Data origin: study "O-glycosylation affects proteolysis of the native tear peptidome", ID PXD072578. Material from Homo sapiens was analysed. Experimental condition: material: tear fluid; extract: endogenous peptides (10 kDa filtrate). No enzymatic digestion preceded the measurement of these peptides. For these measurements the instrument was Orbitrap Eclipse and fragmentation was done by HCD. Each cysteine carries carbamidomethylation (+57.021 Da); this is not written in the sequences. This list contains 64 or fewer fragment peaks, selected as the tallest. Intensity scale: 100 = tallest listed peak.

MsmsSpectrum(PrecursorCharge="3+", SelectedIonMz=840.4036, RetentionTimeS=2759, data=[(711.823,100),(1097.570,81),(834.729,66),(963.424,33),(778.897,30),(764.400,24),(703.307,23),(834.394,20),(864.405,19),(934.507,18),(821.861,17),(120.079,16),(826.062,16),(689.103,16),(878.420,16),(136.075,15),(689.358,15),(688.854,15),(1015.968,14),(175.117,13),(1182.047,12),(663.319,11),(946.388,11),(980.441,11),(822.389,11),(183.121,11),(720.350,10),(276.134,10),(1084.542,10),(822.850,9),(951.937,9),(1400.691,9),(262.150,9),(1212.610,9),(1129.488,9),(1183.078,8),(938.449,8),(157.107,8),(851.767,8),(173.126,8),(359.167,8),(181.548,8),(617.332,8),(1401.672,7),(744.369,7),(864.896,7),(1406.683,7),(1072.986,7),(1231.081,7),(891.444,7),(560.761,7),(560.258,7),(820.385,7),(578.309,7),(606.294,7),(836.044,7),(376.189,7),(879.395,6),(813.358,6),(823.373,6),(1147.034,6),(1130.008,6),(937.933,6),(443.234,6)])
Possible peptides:
* RATNYNAGDRSTDYGIFQINSR, 0.99
Chemical formula: C106H163N35O37
Mass error: -2.4 ppm
Intensity explained: 69%
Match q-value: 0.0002
Source protein: Lysozyme C (LYZ, P61626)
Protein positions: 59-80
Protein's organism: Homo sapiens
Precursor neutral mass: 2518.189 Da
What each peak is: b13++ = 711.82, y9 = 1097.57, p-NH3+++ = 834.73, b9 = 963.42, y13++ = 778.90, y6 = 764.40, b6-NH3 = 703.31, p-H2O+++ = 834.39, y8 = 934.51, b15++ = 821.86, Imm-F = 120.08, b16++ = 878.42, Imm-Y = 136.08, b18++ = 1015.97, y1 = 175.12, y21++ = 1182.05, b9-NH3 = 946.39, b6 = 720.35, internal-FQ = 276.13, b17++ = 951.94, y12 = 1400.69, y2 = 262.15, y10 = 1212.61, y1-H2O = 157.11, y3-NH3 = 359.17, y5 = 617.33, y16-H2O++ = 891.44, b10++ M+1 = 560.76, b10++ = 560.26, b5 = 606.29, y3 = 376.19, b15-NH3++ = 813.36, b4 = 443.23